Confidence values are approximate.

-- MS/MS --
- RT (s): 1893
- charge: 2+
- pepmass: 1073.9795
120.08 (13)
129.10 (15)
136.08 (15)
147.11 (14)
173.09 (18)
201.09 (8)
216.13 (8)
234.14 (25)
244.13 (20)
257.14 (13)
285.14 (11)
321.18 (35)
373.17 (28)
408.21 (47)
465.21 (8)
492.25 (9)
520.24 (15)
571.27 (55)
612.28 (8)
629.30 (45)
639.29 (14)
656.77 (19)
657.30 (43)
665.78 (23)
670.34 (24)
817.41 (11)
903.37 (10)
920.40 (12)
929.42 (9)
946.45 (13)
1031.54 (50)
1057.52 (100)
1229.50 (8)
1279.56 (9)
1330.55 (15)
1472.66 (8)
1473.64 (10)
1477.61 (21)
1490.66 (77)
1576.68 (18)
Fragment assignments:
y1	147.11
y2	234.14
y3	321.18
y4	408.21
y5	571.27
y6	670.34
y7	817.41
y11	1279.56
y13	1490.66
b2	173.09
b3	244.13
b4	373.17
b5	520.24
b6	657.30
b11	1229.50
b12	1330.55
b12^2	665.78
b13	1477.61
b14	1576.68
y1-H2O	129.10
y13-H2O	1472.66
y13-NH3	1473.64
b6-H2O	639.29
b12-H2O^2	656.77
a3	216.13
a5	492.25
a6	629.30
int. AE	201.09
int. FH-CO	257.14
int. FH	285.14
imm F	120.08
imm Y	136.08
Hits: {"TAAEFHPNSC[Carbamidomethyl]NTFVYSSSK": "99%"}
Chemical formula: C93H135N25O32S | Calculated mass: 2145.9426 Da | Mass error: +0.9 ppm | Matched intensity: 77% | Backbone bonds with an ion: 14 of 18 | Protein: Serine/threonine-protein phosphatase 2A 55 kDa regulatory subunit B alpha isoform (PPP2R2A, P63151) | Taxon: Homo sapiens | Measured neutral mass: 2145.944 Da | Order not shown by the fragments: T1-A2, P7-N8, S9-N11

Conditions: In terms of species, the sample is from Homo sapiens. Dissociation method: HCD.